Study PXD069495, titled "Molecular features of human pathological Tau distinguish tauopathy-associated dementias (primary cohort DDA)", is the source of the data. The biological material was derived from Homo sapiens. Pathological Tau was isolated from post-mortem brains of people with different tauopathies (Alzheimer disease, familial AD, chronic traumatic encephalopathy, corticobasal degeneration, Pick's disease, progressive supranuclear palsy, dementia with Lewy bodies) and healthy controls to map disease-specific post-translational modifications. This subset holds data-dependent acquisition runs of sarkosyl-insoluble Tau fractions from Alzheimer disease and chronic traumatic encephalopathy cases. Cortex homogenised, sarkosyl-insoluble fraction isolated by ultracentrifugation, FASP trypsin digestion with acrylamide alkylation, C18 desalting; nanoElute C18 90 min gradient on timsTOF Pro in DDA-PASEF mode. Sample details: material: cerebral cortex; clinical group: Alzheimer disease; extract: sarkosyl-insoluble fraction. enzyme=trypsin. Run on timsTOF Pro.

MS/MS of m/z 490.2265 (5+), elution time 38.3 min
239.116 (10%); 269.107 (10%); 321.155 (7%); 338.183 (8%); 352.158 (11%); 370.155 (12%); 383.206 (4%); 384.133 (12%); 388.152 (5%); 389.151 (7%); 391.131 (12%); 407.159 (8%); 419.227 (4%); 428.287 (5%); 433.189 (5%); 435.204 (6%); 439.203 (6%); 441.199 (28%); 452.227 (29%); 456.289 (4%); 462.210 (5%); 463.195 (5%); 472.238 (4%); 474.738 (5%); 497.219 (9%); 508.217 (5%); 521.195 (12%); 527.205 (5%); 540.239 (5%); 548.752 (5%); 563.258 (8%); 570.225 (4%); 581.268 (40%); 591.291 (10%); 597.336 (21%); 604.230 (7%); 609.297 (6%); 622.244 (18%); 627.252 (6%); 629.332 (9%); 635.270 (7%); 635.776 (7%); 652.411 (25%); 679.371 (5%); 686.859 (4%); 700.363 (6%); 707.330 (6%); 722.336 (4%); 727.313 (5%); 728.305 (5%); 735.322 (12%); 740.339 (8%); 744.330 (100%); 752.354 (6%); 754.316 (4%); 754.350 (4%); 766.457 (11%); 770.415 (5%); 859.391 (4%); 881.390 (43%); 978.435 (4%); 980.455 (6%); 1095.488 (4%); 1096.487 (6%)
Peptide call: THMHDLKDVTC(pam)DVHYENYR [very high]
Error: +6.8 ppm; Matched intensity: 67%; Bond coverage: 13 of 18; From protein: Septin-5 (SEPTIN5, Q99719); Residues: 290-308; Precursor neutral mass: 2446.096 Da; Order taken from the database: T1-H2, H4-D5, K7-D8, V9-T10, Y18-R19
Peak assignments:
  239.116 b2+
  269.107 int HM
  321.155 y2-NH3+
  338.183 y2+
  370.155 b3+
  384.133 int MHD
  389.151 int C(pam)DV
  391.131 int TC(pam)D
  407.159 int YEN
  435.204 y3-NH3+
  441.199 y6++
  452.227 y3+
  472.238 int DLKD
  497.219 int MHDL
  521.195 int HMHD
  563.258 y4-H2O+
  581.268 y4+
  604.230 b5-H2O+
  609.297 y14+++
  622.244 b5+
  635.270 y9++
  635.776 y9++ iso1
  707.330 a6+
  727.313 y5-NH3+
  735.322 b6+
  744.330 y5+
  881.390 y6+
  978.435 b8+
  980.455 y7+
  1095.488 y8+
  1096.487 y17-NH3++